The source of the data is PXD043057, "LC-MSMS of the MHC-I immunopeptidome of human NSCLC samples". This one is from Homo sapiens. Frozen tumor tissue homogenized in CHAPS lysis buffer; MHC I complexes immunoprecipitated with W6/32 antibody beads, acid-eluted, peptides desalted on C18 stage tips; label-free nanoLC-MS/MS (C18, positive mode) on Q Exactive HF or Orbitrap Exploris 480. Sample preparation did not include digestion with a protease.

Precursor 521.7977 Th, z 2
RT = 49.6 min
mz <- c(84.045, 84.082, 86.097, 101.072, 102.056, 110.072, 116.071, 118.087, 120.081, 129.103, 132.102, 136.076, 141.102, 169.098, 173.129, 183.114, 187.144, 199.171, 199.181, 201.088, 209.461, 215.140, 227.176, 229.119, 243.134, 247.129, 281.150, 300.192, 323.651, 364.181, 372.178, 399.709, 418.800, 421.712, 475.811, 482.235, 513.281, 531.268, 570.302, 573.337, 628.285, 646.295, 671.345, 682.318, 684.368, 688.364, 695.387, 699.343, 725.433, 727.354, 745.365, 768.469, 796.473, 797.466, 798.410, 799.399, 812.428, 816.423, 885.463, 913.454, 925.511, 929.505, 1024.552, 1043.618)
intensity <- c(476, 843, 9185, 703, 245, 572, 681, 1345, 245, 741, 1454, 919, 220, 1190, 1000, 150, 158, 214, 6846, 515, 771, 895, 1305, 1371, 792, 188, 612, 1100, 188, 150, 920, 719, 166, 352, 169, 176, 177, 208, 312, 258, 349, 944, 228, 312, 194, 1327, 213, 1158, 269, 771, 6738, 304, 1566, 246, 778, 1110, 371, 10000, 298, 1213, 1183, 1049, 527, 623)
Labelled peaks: 816.423 y7 | 86.097 immonium L/I | 199.181 a2 | 796.473 b7 | 229.119 y2-H2O | 118.087 y1 | 688.364 y6 | 227.176 b2 | 925.511 b8 | 799.399 y7-NH3 | 929.505 y8 | 798.410 y7-H2O | 399.709 y7-H2O++ | 101.072 immonium Q | 201.088 int AE | 84.045 immonium E-H2O | 768.469 a7 | 725.433 b6 | 573.337 y5 | 102.056 immonium E | 671.345 y6-NH3 | 247.129 y2 | 513.281 p-NH3++
Candidate: LIQDRVAEV (0.99)
Theoretical neutral mass: 1041.5819 Da; Precursor error: -1.0 ppm; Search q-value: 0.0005; Protein: Laminin subunit beta-3 (LAMB3, Q13751); Position in protein: 1010-1018; Species: Homo sapiens